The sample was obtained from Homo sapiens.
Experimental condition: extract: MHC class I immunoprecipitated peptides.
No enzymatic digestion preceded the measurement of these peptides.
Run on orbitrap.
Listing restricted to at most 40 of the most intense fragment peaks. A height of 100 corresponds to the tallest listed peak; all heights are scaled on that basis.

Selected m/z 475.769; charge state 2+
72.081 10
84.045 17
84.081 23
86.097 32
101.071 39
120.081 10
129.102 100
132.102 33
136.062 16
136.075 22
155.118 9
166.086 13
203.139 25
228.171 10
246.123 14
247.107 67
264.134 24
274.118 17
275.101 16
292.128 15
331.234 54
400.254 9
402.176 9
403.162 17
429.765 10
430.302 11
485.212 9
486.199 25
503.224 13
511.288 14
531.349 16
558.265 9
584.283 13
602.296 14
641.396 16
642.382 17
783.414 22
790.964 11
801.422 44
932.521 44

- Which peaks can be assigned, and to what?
  y3: 331.234
b7-H2O: 801.422
a1: 101.071
y1: 132.102
immonium L/I: 86.097
y2: 203.139
a2: 264.134
immonium K-NH3: 84.081
immonium Y: 136.075
y6-NH3: 642.382
immonium Q-NH3: 84.045
b3-NH3: 403.162
b2-H2O: 274.118
y6-H2O: 641.396
y5: 531.349
b2-NH3: 275.101
b2: 292.128
b5-H2O: 602.296
b4-H2O: 503.224
y4: 430.302
immonium V: 72.081
int VK: 228.171
int TVKA: 400.254
b3-H2O: 402.176

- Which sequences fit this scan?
  QYQTVKAL
ID confidence: 99%